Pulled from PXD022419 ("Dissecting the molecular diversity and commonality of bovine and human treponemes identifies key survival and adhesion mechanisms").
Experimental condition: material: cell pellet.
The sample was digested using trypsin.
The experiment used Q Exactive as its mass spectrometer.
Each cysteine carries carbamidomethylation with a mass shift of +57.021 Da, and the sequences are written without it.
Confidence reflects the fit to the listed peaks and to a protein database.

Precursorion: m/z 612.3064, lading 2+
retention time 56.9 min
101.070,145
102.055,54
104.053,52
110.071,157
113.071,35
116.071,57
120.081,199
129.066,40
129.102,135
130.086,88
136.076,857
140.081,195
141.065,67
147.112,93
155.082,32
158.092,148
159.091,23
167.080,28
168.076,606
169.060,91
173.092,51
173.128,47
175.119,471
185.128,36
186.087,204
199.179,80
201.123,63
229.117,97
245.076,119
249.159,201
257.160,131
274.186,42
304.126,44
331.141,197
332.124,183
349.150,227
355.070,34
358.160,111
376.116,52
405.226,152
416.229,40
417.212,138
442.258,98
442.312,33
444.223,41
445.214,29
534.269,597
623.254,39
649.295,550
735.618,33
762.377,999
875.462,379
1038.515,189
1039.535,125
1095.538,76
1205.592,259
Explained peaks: 175.119 = y1 +R; 274.186 = y2 +V; 405.226 = y3 +M; 534.269 = y4 +E; 649.295 = y5 +D; 762.377 = y6 +L; 875.462 = y7 +I; 1038.515 = y8 +Y; 1095.538 = y9 +G; 186.087 = b2 +QG; 349.150 = b3 +Y; 257.160 = y2-NH3; 168.076 = b2-H2O; 169.060 = b2-NH3; 331.141 = b3-H2O; 332.124 = b3-NH3; 444.223 = b4-H2O; 101.070 = a1; 158.092 = a2; 201.123 = internal-LD-CO; 229.117 = internal-LD; 245.076 = internal-DE; 358.160 = internal-LDE; 376.116 = internal-DEM; 102.055 = imm(E); 104.053 = imm(M); 136.076 = imm(Y)
Interpretation: QGYILDEMVR (very high)
Modified residues: none | Molecular formula: C53H86N14O17S | Monoisotopic mass: 1222.6016 Da | Mass error: -2.7 ppm | Share of listed intensity explained: 74% | Observed mass: 1222.598 Da | Stretches of unproven order: none